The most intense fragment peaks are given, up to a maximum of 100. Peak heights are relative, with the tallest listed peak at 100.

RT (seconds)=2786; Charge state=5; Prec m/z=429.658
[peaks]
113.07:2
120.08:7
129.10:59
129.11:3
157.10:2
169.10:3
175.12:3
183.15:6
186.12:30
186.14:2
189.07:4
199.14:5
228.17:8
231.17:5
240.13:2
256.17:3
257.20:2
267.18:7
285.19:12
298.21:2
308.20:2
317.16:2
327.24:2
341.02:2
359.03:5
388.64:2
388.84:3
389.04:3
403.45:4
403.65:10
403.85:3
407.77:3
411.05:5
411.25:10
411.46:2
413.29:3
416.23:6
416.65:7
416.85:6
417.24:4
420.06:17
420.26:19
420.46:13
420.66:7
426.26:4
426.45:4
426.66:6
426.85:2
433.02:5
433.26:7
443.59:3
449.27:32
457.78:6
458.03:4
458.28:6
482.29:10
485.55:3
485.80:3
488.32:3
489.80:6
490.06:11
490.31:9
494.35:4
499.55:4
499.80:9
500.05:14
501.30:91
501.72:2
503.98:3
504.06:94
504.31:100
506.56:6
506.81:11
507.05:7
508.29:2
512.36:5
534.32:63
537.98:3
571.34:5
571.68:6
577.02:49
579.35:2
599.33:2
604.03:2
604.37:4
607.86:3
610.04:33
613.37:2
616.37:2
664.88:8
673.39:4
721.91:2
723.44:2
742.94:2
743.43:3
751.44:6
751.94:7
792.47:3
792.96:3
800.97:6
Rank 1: MGKVKVGVNGFGRIGRLVTR
How sure: 0.99
Alternative assignments: -
Theoretical neutral mass: 2143.2524 Da | Explained intensity: 38% | Bonds covered: 11 of 19 | Protein: Glyceraldehyde-3-phosphate dehydrogenase (GAPDH, P04406) | Taxon: Homo sapiens | Measured neutral mass: 2143.254 Da
Interpreted peaks: 120.08 = Imm-F, 129.11 = Imm-R, 175.12 = y(1), 189.07 = b(2), 256.17 = internal-VGV, 285.19 = internal-GKV, 317.16 = b(3), 327.24 = internal-VKV, 403.45 = y(19)^5, 411.25 = y(11)+++, 416.23 = b(4), 426.26 = parent-NH3^5, 449.27 = y(12)+++, 482.29 = y(13)+++, 488.32 = y(4), 501.30 = y(14)+++, 534.32 = y(15)+++, 577.02 = y(16)+++, 579.35 = y(10)-NH3++, 607.86 = y(11)-NH3++, 610.04 = y(17)+++, 616.37 = y(11)++, 664.88 = y(12)-NH3++, 673.39 = y(12)++, 751.44 = y(14)++, 751.94 = y(14)++ M+1, 800.97 = y(15)++

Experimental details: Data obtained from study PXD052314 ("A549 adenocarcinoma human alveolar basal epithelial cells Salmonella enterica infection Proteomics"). Species listed for the study: Escherichia coli and Homo sapiens. Undigested sample; no protease applied. Mass spectrometer: Orbitrap Exploris 480. Fragmentation method: HCD.